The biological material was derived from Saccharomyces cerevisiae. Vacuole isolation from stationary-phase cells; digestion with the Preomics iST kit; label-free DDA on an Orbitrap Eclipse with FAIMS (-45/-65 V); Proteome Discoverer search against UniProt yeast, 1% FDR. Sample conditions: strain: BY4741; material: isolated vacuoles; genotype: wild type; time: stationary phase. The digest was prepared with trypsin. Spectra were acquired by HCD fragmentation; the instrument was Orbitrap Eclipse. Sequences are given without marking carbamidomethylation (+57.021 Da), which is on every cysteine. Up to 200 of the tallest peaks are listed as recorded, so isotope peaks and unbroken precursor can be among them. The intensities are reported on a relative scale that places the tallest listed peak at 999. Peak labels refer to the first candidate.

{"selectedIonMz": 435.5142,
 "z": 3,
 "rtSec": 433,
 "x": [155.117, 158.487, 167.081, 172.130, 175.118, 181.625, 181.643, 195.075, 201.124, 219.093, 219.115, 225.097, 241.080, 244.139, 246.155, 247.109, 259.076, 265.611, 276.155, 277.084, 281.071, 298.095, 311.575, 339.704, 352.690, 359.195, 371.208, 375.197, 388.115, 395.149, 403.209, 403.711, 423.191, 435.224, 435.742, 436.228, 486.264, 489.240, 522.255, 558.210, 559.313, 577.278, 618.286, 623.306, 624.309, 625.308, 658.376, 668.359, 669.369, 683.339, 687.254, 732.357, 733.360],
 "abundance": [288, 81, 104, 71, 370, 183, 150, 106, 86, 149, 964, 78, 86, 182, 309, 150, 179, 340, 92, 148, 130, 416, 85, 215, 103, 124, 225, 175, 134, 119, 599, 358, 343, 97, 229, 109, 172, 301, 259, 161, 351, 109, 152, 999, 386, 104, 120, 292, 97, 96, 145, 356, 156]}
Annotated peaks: 175.12 -> y1 | 246.16 -> y2 | 375.20 -> y3 | 489.24 -> y4 | 618.29 -> y5 | 298.10 -> b2 | 395.15 -> b3 | 558.21 -> b4 | 687.25 -> b5
Candidates:
  CHPYEENEAR (99%)
Mods: only the fixed ones
Chemical formula: C53H77N17O20S
Calculated monoisotopic mass: 1303.5251 Da
Precursor error: -3.4 ppm
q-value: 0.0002
Protein: Protein SNA2 (SNA2, P56508)
Position in protein: 55-64
Cleavage: one end was not made by the enzyme